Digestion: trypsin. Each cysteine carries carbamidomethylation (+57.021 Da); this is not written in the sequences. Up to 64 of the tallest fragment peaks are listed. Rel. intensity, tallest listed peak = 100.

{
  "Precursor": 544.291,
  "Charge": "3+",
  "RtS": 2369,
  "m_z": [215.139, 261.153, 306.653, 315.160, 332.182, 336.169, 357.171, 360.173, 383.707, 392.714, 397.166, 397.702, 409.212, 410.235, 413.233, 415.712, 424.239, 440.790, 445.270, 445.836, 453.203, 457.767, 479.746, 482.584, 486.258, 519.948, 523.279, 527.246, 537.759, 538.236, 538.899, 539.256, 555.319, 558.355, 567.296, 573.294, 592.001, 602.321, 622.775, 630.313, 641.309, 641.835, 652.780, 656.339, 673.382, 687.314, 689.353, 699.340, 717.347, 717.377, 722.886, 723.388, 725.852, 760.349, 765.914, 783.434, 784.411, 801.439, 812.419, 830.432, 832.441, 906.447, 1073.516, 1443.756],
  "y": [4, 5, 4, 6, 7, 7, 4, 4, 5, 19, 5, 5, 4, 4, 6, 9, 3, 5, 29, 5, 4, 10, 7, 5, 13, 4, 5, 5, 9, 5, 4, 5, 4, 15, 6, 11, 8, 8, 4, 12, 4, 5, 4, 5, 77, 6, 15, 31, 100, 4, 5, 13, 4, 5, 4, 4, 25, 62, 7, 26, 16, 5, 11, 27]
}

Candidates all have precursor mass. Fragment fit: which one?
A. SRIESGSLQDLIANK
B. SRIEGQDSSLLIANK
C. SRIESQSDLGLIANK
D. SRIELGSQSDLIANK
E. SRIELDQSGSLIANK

Candidate A, SRIESGSLQDLIANK. Matched b and y ions: 13 for A, 5 for B, 6 for C, 7 for D and 5 for E.

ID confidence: 99%
Matched peaks: 261.153 y2+, 306.653 b6-H2O++, 315.160 y3-NH3+, 357.171 int LQD, 392.714 y7-NH3++, 413.233 int DLIA, 415.712 b8++, 445.270 y4+, 457.767 y8++, 479.746 b9++, 486.258 b4+, 558.355 y5+, 573.294 b5+, 602.321 a6+, 630.313 b6+, 641.835 b12-NH3++, 673.382 y6+, 689.353 a7+, 699.340 b7-H2O+, 717.347 b7+, 783.434 y7-H2O+, 784.411 y7-NH3+, 801.439 y7+, 812.419 b8-H2O+, 830.432 b8+, 1073.516 b10+